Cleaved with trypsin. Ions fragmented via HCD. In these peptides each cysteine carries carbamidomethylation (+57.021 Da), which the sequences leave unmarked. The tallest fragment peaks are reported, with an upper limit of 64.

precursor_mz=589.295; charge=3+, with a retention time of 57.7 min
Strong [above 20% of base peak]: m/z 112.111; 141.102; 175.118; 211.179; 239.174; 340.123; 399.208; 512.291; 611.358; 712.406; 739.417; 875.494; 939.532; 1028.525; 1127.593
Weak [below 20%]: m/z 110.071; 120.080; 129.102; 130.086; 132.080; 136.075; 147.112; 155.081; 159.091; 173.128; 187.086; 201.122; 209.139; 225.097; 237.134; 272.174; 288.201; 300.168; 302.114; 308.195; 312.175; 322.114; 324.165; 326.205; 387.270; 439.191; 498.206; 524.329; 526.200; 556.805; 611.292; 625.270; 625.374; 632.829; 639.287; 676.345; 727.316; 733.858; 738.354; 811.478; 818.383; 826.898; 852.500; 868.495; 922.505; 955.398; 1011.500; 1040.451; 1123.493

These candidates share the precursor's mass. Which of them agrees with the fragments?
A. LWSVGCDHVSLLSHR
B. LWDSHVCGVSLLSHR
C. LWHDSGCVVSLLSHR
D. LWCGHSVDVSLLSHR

B, sequence LWDSHVCGVSLLSHR.

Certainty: secure, 99%
Fragment ions: H immonium 110.07 | W immonium 159.09 | int(SL-CO) 173.13 | y1 175.12 | int(SL) 201.12 | int(HV-CO) 209.14 | int(SH) 225.10 | int(HV) 237.13 | a2 272.17 | b2 300.17 | int(WD) 302.11 | y2 312.18 | int(DSH-H2O) 322.11 | int(SHV) 324.17 | int(DSH) 340.12 | y3 399.21 | int(DSHV) 439.19 | y4 512.29 | int(WDSH) 526.20 | a5 611.29 | y5 625.37 | y11^2+ 632.83 | b5 639.29 | y12^2+ 676.35 | y6 712.41 | y13^2+ 733.86 | b6 738.35 | y7 811.48 | y14-NH3^2+ 818.38 | y14^2+ 826.90 | y8 868.50 | b8 955.40 | y9-NH3 1011.50 | y9 1028.53 | b10-H2O 1123.49 | y10 1127.59